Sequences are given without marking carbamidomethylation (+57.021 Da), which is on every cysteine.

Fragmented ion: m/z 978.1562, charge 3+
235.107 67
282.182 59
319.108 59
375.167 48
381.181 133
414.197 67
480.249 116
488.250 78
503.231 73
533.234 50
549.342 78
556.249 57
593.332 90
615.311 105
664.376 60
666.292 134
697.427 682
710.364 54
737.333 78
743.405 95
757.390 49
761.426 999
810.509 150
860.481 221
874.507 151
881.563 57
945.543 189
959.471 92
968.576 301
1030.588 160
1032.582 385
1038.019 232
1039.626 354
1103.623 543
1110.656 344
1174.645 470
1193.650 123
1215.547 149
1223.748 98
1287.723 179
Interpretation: EKDIEATAPFYYSSHYGLPVDVGFVK [60%]
Precursor neutral mass: 2931.447 Da
Annotated peaks: y5 549.342, y6 664.376, y8 860.481, y10 1030.588, y18(2+) 1038.019, y11 1193.650
Probably mixed in: YAICSALAASALPALVM[Oxidation]SK/2 at m/z 977.02, with b2 235.107, y3 381.181, y4 480.249, y5 593.332, b6 666.292, y7 761.426, y8 874.507, y9 945.543, y12 1174.645, y13 1287.723

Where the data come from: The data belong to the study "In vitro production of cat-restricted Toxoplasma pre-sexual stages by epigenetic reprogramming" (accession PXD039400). Species in the dataset: Homo sapiens and Toxoplasma gondii RH. Conditions of this sample: strain: RH AP2XII-1 mAID / AP2XI-2 mAID; material: infected human foreskin fibroblast cells; genotype: AP2XII-1 and AP2XI-2 conditional double knockdown (auxin-inducible degron); treatment: indole-3-acetic acid (AP2 depletion); time: 48 h; medium: DMEM with 10% fetal bovine serum. The protease here was trypsin. Tandem mass spectra were obtained on Q Exactive HF.